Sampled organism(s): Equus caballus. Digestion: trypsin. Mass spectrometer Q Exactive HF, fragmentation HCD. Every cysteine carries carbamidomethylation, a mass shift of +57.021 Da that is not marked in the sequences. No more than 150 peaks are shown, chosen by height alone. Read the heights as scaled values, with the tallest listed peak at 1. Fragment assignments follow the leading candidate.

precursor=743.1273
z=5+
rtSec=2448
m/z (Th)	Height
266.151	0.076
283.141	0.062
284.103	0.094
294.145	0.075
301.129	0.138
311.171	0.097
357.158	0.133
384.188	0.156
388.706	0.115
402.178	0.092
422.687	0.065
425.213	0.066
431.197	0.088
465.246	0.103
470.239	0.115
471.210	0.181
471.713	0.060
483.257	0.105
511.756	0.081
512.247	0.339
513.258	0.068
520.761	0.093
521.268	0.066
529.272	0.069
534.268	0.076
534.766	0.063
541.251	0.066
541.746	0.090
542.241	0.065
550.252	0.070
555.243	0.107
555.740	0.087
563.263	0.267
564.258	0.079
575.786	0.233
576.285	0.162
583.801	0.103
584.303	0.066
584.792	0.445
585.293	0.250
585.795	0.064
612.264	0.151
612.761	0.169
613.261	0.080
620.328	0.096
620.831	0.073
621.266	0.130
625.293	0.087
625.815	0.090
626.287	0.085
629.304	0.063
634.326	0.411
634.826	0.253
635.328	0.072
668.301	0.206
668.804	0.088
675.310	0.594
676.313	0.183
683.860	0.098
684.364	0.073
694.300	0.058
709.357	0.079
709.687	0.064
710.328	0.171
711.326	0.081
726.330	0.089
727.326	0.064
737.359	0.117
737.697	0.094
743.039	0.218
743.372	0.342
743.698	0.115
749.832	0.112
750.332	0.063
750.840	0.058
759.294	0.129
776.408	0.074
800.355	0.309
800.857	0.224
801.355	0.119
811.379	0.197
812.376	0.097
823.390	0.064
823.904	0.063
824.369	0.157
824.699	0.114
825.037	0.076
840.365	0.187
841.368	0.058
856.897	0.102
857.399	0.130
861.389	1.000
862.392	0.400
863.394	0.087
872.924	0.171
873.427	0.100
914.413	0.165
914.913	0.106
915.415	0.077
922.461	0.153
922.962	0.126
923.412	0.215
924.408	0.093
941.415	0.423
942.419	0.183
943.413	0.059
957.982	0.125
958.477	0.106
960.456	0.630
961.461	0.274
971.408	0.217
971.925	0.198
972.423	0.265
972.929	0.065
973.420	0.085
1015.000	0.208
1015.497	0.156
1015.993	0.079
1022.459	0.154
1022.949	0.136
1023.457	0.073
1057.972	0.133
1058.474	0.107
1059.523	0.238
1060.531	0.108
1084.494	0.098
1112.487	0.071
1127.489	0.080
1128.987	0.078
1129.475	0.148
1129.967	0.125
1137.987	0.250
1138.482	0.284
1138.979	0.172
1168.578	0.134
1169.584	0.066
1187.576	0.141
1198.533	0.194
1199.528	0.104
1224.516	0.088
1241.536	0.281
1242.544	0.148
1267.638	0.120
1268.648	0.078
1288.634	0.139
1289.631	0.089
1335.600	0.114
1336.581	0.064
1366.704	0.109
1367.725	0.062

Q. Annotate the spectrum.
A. int NPV 311.171, int PVC 357.158, int NTW 402.178, b_4 465.246, b_8(2+) 471.210, b_8(2+)+i 471.713, b_9-H2O(2+) 555.243, b_9-H2O(2+)+i 555.740, y_4 563.263, b_9(2+) 564.258, b_10-H2O(2+) 612.264, b_10-NH3(2+) 612.761, b_10-NH3(2+)+i 613.261, b_10(2+) 621.266, y_10(2+) 668.301, y_10(2+)+i 668.804, y_5 710.328, y_5+i 711.326, b_6 726.330, y_11(2+) 749.832, y_11(2+)+i 750.332, y_11(2+)+2i 750.840, y_12(2+) 800.355, y_12(2+)+i 800.857, y_12(2+)+2i 801.355, y_6 811.379, a_7 812.376, y_20(3+) 824.369, y_20(3+)+i 824.699, y_20(3+)+2i 825.037, b_7 840.365, b_7+i 841.368, y_13(2+) 856.897, y_13(2+)+i 857.399, y_14(2+) 914.413, y_14(2+)+i 914.913, y_14(2+)+2i 915.415, b_8-H2O 923.412, b_8-H2O+i 924.408, b_8 941.415, b_8+i 942.419, y_7 971.408, y_15(2+) 971.925, y_15(2+)+i 972.423, y_15(2+)+2i 972.929, y_16(2+) 1022.459, y_17(2+) 1057.972, y_17(2+)+i 1058.474, y_8 1084.494, b_9 1127.489, y_18-H2O(2+) 1128.987, y_18-NH3(2+) 1129.475, y_18-NH3(2+)+i 1129.967, y_18(2+) 1137.987, y_18(2+)+i 1138.482, y_18(2+)+2i 1138.979, y_9 1198.533, y_9+i 1199.528, b_10-NH3 1224.516, b_10 1241.536, b_10+i 1242.544, y_10 1335.600

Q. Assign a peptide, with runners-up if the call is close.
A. DVLHCTNTWNPVCATDDITYHNICTFCQQK
Probability correct: 99%
Probably mixed in: TPNAVVGHYTQVVWYSSYR [z=3] - b_4 384.188, y_3 425.213, b_5 483.257, y_4 512.247, y_5 675.310, b_8 776.408, y_6 861.389, y_7 960.456, y_8 1059.523, b_11 1168.578, b_12 1267.638, y_10 1288.634, b_13 1366.704